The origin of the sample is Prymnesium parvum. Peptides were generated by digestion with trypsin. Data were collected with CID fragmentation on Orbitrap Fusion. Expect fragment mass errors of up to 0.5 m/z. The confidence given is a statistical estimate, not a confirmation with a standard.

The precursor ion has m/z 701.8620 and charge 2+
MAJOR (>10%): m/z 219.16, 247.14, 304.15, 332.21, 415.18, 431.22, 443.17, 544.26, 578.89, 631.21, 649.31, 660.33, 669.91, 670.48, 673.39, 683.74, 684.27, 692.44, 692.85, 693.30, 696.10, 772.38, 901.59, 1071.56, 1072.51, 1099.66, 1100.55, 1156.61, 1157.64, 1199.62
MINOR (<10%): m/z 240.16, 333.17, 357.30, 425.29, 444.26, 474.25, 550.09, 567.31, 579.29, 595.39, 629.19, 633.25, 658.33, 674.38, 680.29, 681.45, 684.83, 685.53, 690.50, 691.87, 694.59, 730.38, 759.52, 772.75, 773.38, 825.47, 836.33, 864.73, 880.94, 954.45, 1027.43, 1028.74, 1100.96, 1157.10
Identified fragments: a2 219.16 | b2 247.14 | b3 304.15 | y4 332.21 | y5 431.22 | a5 474.25 | y6 544.26 | y12++ 578.89 | b6 631.21 | y7 673.39 | y7 isotope 674.38 | precursor-H2O++ 693.30 | b7 730.38 | y8 772.38 | y9 901.59 | b9-H2O 954.45 | b10 1071.56 | b10 isotope 1072.51 | y11 1099.66 | y11 isotope 1100.55 | y12 1156.61 | b12 1199.62
Peptide matches: {"M[Oxidation]VGPTEVELVGAGK": "99%"}
Elemental formula: C60H103N15O21S
Intensity explained: 56%
Cleavages seen: 9 of 13
Protein: Dihydrolipoyl dehydrogenase (AB1Y20_010686, A0AB34IQE0)
Protein positions: 156-169
Organism: Prymnesium parvum
Neutral mass: 1401.709 Da
Order not shown by the fragments: M1-V2, P4-T5, G11-A12, G13-K14